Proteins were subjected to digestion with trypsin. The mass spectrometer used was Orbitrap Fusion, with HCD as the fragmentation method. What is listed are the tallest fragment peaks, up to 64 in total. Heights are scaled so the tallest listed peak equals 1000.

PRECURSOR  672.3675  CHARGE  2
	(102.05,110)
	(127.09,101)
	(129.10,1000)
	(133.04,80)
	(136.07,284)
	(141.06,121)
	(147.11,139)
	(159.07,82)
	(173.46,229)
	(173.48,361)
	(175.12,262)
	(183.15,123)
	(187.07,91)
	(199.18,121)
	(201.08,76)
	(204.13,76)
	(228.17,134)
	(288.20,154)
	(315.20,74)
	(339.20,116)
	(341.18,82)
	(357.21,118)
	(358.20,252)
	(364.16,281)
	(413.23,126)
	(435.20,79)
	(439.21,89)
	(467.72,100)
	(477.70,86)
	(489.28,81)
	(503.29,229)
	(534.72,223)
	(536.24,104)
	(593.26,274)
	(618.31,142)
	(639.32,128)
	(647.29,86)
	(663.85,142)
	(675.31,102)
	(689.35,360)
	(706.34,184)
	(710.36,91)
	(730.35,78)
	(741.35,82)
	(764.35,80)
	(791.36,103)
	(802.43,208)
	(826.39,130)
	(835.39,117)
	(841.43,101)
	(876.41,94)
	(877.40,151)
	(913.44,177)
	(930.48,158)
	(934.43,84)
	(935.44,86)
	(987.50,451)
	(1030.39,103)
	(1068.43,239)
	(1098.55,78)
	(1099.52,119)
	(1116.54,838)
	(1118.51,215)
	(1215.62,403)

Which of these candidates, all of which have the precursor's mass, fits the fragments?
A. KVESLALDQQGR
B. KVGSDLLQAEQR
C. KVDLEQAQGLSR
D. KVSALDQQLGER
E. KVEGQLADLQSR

Option: E; peptide: KVEGQLADLQSR.

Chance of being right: 99%
Marked peaks:
y1: 175.12
y4: 503.29
y5: 618.31
y6: 689.35
y7: 802.43
y8: 930.48
y9: 987.50
y10: 1116.54
y11: 1215.62
b2: 228.17
b3: 357.21
b8: 841.43
y10-NH3: 1099.52
b3-H2O: 339.20
prec-NH3 2+: 663.85
LADL internal: 413.23
imm(E): 102.05